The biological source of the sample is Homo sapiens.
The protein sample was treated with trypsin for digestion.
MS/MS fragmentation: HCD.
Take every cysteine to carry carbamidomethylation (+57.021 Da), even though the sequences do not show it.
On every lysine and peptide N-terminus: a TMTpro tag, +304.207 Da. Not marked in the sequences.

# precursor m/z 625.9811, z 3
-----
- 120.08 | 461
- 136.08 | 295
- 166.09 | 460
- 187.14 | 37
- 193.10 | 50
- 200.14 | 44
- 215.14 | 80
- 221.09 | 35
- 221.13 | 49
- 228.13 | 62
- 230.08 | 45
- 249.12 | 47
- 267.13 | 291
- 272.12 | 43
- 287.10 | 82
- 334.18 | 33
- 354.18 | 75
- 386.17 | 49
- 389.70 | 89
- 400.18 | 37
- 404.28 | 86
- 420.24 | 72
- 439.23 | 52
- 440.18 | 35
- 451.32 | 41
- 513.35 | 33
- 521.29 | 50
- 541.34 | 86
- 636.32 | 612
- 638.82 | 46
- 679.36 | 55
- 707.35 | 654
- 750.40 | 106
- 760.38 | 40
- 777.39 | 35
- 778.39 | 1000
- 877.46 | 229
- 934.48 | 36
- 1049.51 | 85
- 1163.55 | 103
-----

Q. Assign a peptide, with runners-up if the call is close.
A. DTDAAVGDNIGYITF
Assignment confidence: 99%

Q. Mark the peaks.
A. 166.09 -> y1+ | 267.13 -> y2+ | 420.24 -> b1+ | 521.29 -> b2+ | 636.32 -> b3+ | 707.35 -> b4+ | 778.39 -> b5+ | 877.46 -> b6+ | 934.48 -> b7+ | 1049.51 -> b8+ | 1163.55 -> b9+ | 249.12 -> y2-H2O+ | 760.38 -> b5-H2O+ | 679.36 -> a4+ | 750.40 -> a5+ | 187.14 -> int IT-CO | 193.10 -> int GY-CO | 200.14 -> int NI-CO | 215.14 -> int IT | 221.09 -> int GY | 228.13 -> int NI | 230.08 -> int DN | 272.12 -> int VGD | 287.10 -> int GDN | 334.18 -> int IGY | 386.17 -> int VGDN | 400.18 -> int GDNI | 120.08 -> immonium F | 136.08 -> immonium Y